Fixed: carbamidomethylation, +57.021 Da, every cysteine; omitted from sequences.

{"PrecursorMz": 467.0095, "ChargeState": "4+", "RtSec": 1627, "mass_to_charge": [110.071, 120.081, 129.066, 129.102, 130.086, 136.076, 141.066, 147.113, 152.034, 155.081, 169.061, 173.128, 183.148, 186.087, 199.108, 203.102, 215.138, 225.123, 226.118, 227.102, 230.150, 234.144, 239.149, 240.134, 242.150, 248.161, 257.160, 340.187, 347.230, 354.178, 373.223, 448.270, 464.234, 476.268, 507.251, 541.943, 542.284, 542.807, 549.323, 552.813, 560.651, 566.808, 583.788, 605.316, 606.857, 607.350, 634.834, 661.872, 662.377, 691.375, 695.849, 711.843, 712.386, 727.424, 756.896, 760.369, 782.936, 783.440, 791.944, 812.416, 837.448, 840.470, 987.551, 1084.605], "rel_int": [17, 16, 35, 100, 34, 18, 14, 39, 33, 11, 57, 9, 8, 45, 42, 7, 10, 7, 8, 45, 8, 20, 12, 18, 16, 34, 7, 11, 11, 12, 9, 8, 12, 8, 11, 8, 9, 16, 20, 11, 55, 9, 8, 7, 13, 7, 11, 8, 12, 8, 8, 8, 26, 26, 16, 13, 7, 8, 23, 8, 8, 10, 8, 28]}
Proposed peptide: GQPELQKPFKYTTVTK (confidence 0.99)
Mods: none
Elemental formula: C86H137N21O25
Calculated mass: 1864.0094 Da
Matched intensity: 67%
Annotation: 120.08 immonium F; 129.10 y1-H2O; 130.09 y1-NH3; 136.08 immonium Y; 147.11 y1; 169.06 b2-NH3; 186.09 b2; 199.11 internal PE-CO; 203.10 internal TT; 226.12 internal QP; 227.10 internal PE; 230.15 y2-H2O; 242.15 internal LQ; 248.16 y2; 257.16 internal QK; 340.19 internal PEL; 347.23 y3; 373.22 internal KPF; 507.25 b5-H2O; 542.81 y9(2+); 549.32 y5; 560.65 y14(3+); 606.86 y10(2+); 661.87 y11-H2O(2+); 662.38 y11-NH3(2+); 712.39 y6; 727.42 y12(2+); 782.94 y13-H2O(2+); 783.44 y13-NH3(2+); 791.94 y13(2+); 987.55 y8; 1084.61 y9

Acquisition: Precursors were fragmented using HCD. Material: synthetic peptides.